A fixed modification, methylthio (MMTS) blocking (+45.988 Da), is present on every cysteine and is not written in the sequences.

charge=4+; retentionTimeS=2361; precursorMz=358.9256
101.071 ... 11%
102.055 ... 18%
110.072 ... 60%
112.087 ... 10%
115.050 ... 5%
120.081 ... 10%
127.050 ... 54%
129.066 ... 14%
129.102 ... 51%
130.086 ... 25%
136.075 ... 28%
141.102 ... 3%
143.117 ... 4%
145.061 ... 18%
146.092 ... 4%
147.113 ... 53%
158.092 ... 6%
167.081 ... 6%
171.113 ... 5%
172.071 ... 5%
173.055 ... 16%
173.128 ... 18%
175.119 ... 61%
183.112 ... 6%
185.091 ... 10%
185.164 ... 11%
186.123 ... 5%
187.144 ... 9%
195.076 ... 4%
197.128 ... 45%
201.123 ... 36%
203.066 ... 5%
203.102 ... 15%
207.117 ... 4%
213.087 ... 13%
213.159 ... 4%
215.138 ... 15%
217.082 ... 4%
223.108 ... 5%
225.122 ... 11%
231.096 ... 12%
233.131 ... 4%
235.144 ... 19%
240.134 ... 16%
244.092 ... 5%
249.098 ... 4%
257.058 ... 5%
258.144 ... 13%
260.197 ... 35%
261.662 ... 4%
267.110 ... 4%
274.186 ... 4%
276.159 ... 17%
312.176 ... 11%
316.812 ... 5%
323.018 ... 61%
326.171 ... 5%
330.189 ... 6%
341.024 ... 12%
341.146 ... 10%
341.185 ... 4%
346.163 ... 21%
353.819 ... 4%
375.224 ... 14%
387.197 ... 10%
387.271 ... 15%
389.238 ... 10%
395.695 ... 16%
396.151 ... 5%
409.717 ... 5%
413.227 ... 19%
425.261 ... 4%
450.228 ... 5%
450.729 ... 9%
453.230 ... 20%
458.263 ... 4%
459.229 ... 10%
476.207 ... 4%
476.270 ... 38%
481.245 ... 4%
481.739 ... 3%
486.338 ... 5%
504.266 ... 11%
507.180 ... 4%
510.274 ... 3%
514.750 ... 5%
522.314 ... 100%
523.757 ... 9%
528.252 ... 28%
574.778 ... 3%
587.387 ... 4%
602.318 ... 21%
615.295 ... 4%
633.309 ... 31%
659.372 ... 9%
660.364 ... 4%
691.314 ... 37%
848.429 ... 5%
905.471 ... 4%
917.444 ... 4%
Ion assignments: 102.055 (imm. E) | 110.072 (imm. H) | 112.087 (imm. R-NH3) | 145.061 (a2) | 158.092 (y1-NH3) | 173.055 (b2) | 175.119 (y1) | 258.144 (a3) | 261.662 (y4^2+) | 312.176 (y2) | 330.189 (y5^2+) | 396.151 (int. EEH) | 425.261 (y3) | 450.228 (y7-H2O^2+) | 459.229 (y7^2+) | 514.750 (y8-H2O^2+) | 522.314 (y4) | 523.757 (y8^2+) | 659.372 (y5)
Peptide: GDITEEEHPIHR (confidence 99%)
Modified residues: none
Mass error: -0.7 ppm
Intensity explained: 25%
Cleavages seen: 8 of 11
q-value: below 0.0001
Source protein: Pumilio homology domain family member 6 (PUF6, Q04373)
Protein positions: 538-549
Residues the ladder does not order: G1-D2, I3-T4

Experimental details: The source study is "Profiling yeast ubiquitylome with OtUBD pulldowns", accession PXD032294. The sample material stems from Saccharomyces cerevisiae. Conditions of this sample: material: whole cell lysate, affinity pulldown eluate; medium: YPD; time: mid-exponential phase. Digest: trypsin. Spectra were acquired on Q Exactive.